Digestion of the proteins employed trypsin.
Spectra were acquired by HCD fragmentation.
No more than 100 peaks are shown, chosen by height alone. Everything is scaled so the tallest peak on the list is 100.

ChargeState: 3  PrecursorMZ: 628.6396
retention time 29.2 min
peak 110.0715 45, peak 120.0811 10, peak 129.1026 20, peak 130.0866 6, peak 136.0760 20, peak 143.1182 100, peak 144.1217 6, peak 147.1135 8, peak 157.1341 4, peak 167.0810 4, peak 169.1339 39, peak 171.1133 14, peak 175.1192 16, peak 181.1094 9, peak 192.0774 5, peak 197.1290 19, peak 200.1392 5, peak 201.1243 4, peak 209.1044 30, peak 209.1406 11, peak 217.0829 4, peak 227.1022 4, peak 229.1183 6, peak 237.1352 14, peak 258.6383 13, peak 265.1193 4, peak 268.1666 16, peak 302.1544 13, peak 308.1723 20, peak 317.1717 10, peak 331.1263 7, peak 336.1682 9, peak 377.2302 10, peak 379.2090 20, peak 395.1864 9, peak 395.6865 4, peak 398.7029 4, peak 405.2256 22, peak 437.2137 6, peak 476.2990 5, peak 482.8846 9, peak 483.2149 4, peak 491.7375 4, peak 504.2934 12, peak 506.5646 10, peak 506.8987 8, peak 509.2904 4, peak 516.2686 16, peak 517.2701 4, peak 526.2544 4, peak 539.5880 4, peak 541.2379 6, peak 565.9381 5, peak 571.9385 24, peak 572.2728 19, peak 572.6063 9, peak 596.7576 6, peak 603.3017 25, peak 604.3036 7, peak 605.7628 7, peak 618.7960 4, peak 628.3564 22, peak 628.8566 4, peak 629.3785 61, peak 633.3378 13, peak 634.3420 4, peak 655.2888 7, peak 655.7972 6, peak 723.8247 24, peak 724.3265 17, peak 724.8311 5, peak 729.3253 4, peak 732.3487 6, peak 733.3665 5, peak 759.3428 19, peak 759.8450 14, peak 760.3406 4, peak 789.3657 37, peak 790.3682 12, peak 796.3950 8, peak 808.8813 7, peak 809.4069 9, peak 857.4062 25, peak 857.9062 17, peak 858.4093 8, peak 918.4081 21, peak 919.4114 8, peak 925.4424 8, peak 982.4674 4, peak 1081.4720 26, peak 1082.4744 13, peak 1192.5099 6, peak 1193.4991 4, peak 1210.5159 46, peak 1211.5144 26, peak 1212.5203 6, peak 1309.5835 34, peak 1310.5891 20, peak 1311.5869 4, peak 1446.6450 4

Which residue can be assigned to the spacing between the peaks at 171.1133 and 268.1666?
The gap amounts to 97.0533; the matching residue is proline (P) at residue mass 97.0528.

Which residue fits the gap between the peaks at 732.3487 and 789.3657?
Delta = 57.0170; match: glycine (G) (residue mass 57.0215).

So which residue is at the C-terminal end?
R (arginine).

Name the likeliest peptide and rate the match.
GLPVAHVEYEGESHGFR
Conf.: very strong, 99%
Could also be: -

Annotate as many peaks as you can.
175.1192 (y1 +R), 379.2090 (y3 +GF), 516.2686 (y4 +H), 258.6383 (y4++), 603.3017 (y5 +S), 302.1544 (y5++), 732.3487 (y6 +E), 789.3657 (y7 +G), 395.1864 (y7++), 918.4081 (y8 +E), 1081.4720 (y9 +Y), 541.2379 (y9++), 1210.5159 (y10 +E), 605.7628 (y10++), 1309.5835 (y11 +V), 1446.6450 (y12 +H), 723.8247 (y12++), 759.3428 (y13++ +A), 808.8813 (y14++ +V), 539.5880 (y14+++), 857.4062 (y15++ +P), 571.9385 (y15+++), 171.1133 (b2 +GL), 268.1666 (b3 +P), 1192.5099 (y10-H2O), 596.7576 (y10-H2O++), 143.1182 (a2), 169.1339 (internal PV-CO), 181.1094 (internal AH-CO), 197.1290 (internal PV), 201.1243 (internal VE-CO), 209.1044 (internal AH), 209.1406 (internal HV-CO), 217.0829 (internal ES), 229.1183 (internal VE), 237.1352 (internal HV), 308.1723 (internal VAH), 405.2256 (internal PVAH), 437.2137 (internal AHVE), 504.2934 (internal PVAHV), 633.3378 (internal PVAHVE), 110.0715 (imm H), 120.0811 (imm F), 136.0760 (imm Y), 144.1217 (a2 M+1), 395.6865 (y7++ M+1), 517.2701 (y4 M+1), 572.2728 (y15+++ M+1), 572.6063 (y15+++ M+2), 604.3036 (y5 M+1), 634.3420 (internal PVAHVE M+1), 724.3265 (y12++ M+1), 724.8311 (y12++ M+2), 759.8450 (y13++ M+1), 760.3406 (y13++ M+2), 790.3682 (y7 M+1), 857.9062 (y15++ M+1), 858.4093 (y15++ M+2), 919.4114 (y8 M+1), 1082.4744 (y9 M+1), 1211.5144 (y10 M+1), 1212.5203 (y10 M+2), 1310.5891 (y11 M+1), 1311.5869 (y11 M+2)